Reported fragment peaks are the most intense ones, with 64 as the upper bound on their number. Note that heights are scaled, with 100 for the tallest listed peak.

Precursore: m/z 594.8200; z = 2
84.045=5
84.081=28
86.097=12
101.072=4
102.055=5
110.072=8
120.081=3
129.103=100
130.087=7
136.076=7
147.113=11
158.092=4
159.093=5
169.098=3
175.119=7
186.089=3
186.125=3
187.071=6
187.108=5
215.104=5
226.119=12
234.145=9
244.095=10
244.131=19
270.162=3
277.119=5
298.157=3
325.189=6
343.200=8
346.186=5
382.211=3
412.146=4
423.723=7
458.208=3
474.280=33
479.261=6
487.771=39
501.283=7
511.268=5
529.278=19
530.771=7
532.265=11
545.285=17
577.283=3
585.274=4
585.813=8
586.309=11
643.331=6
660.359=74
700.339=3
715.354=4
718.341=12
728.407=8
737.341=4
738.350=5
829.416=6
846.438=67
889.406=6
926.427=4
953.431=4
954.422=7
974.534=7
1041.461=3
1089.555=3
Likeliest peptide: VDKWWGNRK (0.99)
Calculated monoisotopic mass: 1187.6200 Da; Error: +4.6 ppm; Explained intensity: 71%; Bond coverage: 6 of 8; Organism: Homo sapiens; Precursor neutral mass: 1187.625 Da; Residues the ladder does not order: G6-R8
Identified fragments: 84.08 -> immonium K-17, 129.10 -> y1-18, 130.09 -> y1-17, 147.11 -> y1, 159.09 -> immonium W, 187.11 -> a2, 215.10 -> b2, 244.13 -> internal-DK, 325.19 -> b3-18, 343.20 -> b3, 423.72 -> y6^2+, 474.28 -> y4, 479.26 -> y7-17^2+, 487.77 -> y7^2+, 501.28 -> a4, 511.27 -> b4-18, 529.28 -> b4, 545.29 -> y8^2+, 585.81 -> p-18^2+, 586.31 -> p-17^2+, 643.33 -> y5-17, 660.36 -> y5, 715.35 -> b5, 829.42 -> y6-17, 846.44 -> y6, 974.53 -> y7, 1089.56 -> y8

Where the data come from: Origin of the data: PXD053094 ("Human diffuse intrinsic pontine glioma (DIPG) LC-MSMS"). The sample was obtained from Homo sapiens. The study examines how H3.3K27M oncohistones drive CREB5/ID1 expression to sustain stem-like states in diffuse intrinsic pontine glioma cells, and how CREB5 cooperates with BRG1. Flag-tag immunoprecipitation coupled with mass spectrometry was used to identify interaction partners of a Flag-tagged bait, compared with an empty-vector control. Conditions of this sample: material: anti-Flag immunoprecipitate from whole-cell lysate; extract: Flag affinity pull-down, SDS-PAGE gel bands. Protein digestion was performed with trypsin. Fragmentation was carried out by HCD, with Q Exactive HF as the instrument.